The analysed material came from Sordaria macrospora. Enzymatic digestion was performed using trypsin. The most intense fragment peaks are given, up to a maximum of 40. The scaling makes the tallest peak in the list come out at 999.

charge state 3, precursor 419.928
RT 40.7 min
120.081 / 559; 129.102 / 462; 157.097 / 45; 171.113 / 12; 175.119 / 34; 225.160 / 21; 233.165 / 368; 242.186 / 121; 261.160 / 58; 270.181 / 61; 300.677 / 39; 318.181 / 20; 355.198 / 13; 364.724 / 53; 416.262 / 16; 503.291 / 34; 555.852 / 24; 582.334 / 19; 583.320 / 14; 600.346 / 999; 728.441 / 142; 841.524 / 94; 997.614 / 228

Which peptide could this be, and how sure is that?
FLGVLKPSAVAR
Estimated confidence: 0.99

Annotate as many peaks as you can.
{"120.08": "imm(F)", "129.10": "internal GV-CO", "157.10": "internal GV", "171.11": "internal LG", "175.12": "y(1)", "233.17": "a(2)", "242.19": "internal LK", "261.16": "b(2)", "270.18": "internal LGV", "300.68": "y(6)^2", "318.18": "b(3)", "355.20": "internal PSAV", "364.72": "y(7)^2", "416.26": "y(4)", "503.29": "y(5)", "555.85": "y(11)^2", "582.33": "y(6)-H2O", "583.32": "y(6)-NH3", "600.35": "y(6)", "728.44": "y(7)", "841.52": "y(8)", "997.61": "y(10)"}

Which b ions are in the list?
b2 and b3.

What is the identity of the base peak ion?
m/z 600.346 is assigned as y(6), that is, the last 6 residues (PSAVAR), charge 1+.

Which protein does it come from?
Pentafunctional AROM polypeptide (SMACR_02366, A0A8S8ZL03), residues 302 to 313.